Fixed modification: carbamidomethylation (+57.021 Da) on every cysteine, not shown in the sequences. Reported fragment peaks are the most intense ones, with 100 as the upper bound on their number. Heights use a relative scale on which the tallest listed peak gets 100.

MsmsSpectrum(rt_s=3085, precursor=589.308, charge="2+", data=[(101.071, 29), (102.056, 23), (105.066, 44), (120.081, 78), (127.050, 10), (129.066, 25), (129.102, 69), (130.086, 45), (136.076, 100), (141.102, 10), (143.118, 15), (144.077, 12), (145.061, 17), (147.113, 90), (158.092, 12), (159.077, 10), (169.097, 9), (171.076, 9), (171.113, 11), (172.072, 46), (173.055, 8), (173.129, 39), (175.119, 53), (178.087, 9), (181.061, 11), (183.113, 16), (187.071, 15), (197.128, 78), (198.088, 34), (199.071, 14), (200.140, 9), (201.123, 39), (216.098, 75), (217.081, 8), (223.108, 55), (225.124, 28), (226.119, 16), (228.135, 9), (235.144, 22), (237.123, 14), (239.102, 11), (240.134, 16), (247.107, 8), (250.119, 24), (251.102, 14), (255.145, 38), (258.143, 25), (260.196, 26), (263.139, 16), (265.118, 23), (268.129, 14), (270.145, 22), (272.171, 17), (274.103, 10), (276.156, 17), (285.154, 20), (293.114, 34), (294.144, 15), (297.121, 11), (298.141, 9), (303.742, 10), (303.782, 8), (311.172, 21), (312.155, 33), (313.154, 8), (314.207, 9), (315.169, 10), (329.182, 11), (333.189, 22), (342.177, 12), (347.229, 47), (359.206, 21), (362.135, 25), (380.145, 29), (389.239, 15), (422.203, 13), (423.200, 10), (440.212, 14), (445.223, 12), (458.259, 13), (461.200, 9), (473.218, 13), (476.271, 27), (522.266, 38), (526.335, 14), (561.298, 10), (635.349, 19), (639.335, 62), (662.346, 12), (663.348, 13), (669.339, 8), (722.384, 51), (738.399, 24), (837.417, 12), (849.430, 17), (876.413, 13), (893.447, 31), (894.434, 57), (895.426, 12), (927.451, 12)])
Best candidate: [Gln->pyro-Glu]-QISQVYESIK
Est. probability: 0.99
Elemental formula: C53H84N12O18 | Intensity explained: 36% | Cleavages seen: 8 of 9 | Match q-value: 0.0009 | Source protein: Eukaryotic translation initiation factor 3 subunit A (eIF3a, Q9VN25) | Position in protein: 445-454 | Species: Drosophila melanogaster | Neutral mass: 1176.601 Da
Marked peaks:
101.071: imm. Q
102.056: imm. E
129.102: y1-H2O
130.086: y1-NH3
136.076: imm. Y
147.113: y1
197.128: a2
225.124: b2
260.196: y2
294.144: b3-H2O
311.172: int(ISQ-H2O)
312.155: b3
315.169: int(SQV)
329.182: int(ISQ)
347.229: y3
362.135: int(YES-H2O)
380.145: int(YES)
422.203: b4-H2O
440.212: b4
458.259: y4-H2O
476.271: y4
639.335: y5
738.399: y6
849.430: y7-NH3

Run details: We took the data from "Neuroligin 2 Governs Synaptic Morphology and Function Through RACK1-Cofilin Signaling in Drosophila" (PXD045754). Sample species: Drosophila melanogaster. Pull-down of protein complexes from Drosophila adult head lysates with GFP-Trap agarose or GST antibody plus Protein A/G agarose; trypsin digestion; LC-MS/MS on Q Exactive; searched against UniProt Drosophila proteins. Sample conditions: extract: affinity pull-down. Proteolysis was carried out with trypsin. Fragmentation was carried out by HCD, with Q Exactive as the instrument.